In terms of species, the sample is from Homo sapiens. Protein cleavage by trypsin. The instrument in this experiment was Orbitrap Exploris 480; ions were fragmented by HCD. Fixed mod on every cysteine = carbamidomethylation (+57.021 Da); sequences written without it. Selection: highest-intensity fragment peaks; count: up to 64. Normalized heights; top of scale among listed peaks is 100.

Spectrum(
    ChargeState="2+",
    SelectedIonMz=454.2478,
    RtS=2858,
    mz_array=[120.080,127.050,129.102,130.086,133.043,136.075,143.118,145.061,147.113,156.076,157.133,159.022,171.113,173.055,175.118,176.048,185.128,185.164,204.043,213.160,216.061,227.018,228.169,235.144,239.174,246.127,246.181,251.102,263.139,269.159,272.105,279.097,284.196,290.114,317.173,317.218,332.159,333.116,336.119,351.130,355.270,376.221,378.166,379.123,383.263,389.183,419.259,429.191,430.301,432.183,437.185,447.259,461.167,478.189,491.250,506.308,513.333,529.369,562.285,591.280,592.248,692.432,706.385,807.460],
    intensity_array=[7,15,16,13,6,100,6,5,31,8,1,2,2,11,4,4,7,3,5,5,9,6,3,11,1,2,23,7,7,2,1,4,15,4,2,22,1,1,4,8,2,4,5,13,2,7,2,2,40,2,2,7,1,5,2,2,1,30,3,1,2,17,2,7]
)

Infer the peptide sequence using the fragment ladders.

The uncharged mass of the precursor at m/z 454.2478 (2+) is 906.481 Da.

The y series goes from the C-terminus, and its starting value is water plus a proton (19.018):
y1 147.113: +128.095 = K
y2 246.181: +99.068 = V
y3 317.218: +71.037 = A
y4 430.301: +113.083 = L/I
y5 529.369: +99.068 = V
y6 692.432: +163.063 = Y
y7 807.460: +115.028 = D
What is left from the last y ion to MH+: 100.03 = G with the terminal +43.01

b ladder from the N-terminus, baseline proton = 1.007:
b? 216.061: +215.054 = residues not identified by this step
b? 379.123: +163.062 = Y
b? 478.189: +99.066 = V
b? 591.280: +113.091 = L/I
Spacing between the final b ion and MH+ minus water: 298.20 = residues not identified by this step

The matching sequence is (+43.01)-GDYVLAVK, which has a calculated mass of 906.481 Da. Telling L from I takes more than these masses.

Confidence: 90%
Explained peaks: imm. Y at 136.075 | y4 at 430.301 | y1 at 147.113 | y5 at 529.369 | y2 at 246.181 | y3 at 317.218 | y6 at 692.432 | y1-H2O at 129.102 | internal VLA at 284.196 | y1-NH3 at 130.086 | b3 at 379.123 | internal YV-CO at 235.144 | b2 at 216.061 | a3 at 351.130 | internal LA at 185.128 | internal DY-CO at 251.102 | internal YV at 263.139 | y7 at 807.460 | internal YVLA at 447.259 | internal AV-CO at 143.118 | b4 at 478.189 | internal VL at 213.160 | internal DYV at 378.166 | internal YVL at 376.221 | internal DY at 279.097 | y2-H2O at 228.169 | internal VL-CO at 185.164 | internal DYVL at 491.250 | internal VLAV at 383.263 | internal AV at 171.113 | internal LA-CO at 157.133 | b5 at 591.280